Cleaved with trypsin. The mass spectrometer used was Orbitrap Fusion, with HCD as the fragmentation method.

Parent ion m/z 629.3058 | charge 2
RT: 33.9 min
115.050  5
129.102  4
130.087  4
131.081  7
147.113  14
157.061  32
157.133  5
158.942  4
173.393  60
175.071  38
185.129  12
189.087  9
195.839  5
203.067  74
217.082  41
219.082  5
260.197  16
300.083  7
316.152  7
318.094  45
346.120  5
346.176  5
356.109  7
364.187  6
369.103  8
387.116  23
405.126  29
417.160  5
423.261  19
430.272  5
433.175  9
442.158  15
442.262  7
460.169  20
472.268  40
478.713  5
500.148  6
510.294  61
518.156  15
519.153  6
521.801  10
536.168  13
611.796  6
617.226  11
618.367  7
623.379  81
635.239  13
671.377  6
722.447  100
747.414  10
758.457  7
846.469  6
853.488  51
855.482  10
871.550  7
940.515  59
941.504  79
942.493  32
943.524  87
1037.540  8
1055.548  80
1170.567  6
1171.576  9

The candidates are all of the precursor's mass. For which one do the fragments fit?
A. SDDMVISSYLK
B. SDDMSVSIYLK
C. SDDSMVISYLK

Pick C, SDDSMVISYLK. A count of matched b and y ions gives 9 for A, 12 for B and 15 for C.

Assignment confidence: 0.99
Annotated peaks:
mz,ion
129.102,y1-H2O
130.087,y1-NH3
147.113,y1
175.071,a2
203.067,b2
219.082,int SM
260.197,y2
300.083,b3-H2O
318.094,b3
346.176,int ISY-H2O
364.187,int ISY
387.116,b4-H2O
405.126,b4
423.261,y3
433.175,int DSMV
510.294,y4
518.156,b5-H2O
536.168,b5
617.226,b6-H2O
623.379,y5
635.239,b6
722.447,y6
853.488,y7
940.515,y8
1037.540,y9-H2O
1055.548,y9
1170.567,y10
1171.576,y10 isotope
Likely interfering peptide: SEVPVELAWTK (2+, m/z 629.84): b2 217.082, b3 316.152, y5 618.367, y7 846.469, y8 943.524